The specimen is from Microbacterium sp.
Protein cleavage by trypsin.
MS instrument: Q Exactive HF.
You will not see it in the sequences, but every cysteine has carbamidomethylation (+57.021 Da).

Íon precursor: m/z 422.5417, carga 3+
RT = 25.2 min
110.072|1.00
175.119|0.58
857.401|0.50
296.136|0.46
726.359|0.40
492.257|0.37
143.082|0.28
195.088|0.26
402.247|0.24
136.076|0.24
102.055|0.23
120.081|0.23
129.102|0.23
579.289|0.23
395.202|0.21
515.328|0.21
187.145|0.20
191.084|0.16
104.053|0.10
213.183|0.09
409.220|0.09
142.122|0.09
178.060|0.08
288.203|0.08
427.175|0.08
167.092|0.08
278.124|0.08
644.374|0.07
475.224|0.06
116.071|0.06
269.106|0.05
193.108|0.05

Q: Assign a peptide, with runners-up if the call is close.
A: ITGHMFSPGYR 99%

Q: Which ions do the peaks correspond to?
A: {"175.119": "y1 +R", "395.202": "y3 +GY", "492.257": "y4 +P", "579.289": "y5 +S", "726.359": "y6 +F", "857.401": "y7 +M", "409.220": "b4", "187.145": "a2", "167.092": "int GH-CO", "195.088": "int GH", "269.106": "int HM", "278.124": "int TGH-H2O", "296.136": "int TGH", "427.175": "int TGHM", "104.053": "M immonium", "110.072": "H immonium", "120.081": "F immonium", "136.076": "Y immonium"}